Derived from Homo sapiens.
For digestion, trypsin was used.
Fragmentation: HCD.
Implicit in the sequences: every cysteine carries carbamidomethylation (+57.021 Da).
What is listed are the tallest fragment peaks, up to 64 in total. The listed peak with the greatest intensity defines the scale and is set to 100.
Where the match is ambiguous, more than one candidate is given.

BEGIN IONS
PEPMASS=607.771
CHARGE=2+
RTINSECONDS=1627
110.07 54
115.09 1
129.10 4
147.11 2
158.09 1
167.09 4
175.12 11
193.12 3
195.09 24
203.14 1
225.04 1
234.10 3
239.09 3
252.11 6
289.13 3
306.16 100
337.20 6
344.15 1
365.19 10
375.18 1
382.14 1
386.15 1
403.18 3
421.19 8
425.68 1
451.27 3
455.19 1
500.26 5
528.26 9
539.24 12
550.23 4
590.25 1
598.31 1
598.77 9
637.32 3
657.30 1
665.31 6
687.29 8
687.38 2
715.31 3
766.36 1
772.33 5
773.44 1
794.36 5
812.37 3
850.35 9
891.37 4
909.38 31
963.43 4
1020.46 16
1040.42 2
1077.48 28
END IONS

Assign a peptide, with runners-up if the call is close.
HGGLYHEN[+0.9840]MR
Estimated confidence: 99%

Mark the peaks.
immonium H (110.07) | y1-NH3 (158.09) | a2 (167.09) | y1 (175.12) | b2 (195.09) | b3-H2O (234.10) | b3 (252.11) | y2-NH3 (289.13) | y2 (306.16) | a4 (337.20) | y5^2+ (344.15) | b4 (365.19) | int. HEN[+0.9840] (382.14) | y3-H2O (403.18) | y3 (421.19) | y6^2+ (425.68) | b8^2+ (455.19) | a5 (500.26) | b5 (528.26) | y9^2+ (539.24) | y4 (550.23) | precursor-H2O^2+ (598.77) | a6 (637.32) | b6 (665.31) | y5 (687.29) | a7 (766.36) | b7 (794.36) | y6 (850.35) | b8-H2O (891.37) | b8 (909.38) | y7 (963.43) | y8 (1020.46) | b9 (1040.42) | y9 (1077.48)

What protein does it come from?
Complement factor H (CFH, P08603), residues 332 to 341.

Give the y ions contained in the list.
y1, y2, y3, y4, y5, y6, y7, y8 and y9.

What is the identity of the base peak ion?
You are looking at y2 at m/z 306.16, which corresponds to the last 2 residues (MR), charge 1+.

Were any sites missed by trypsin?
No missed sites.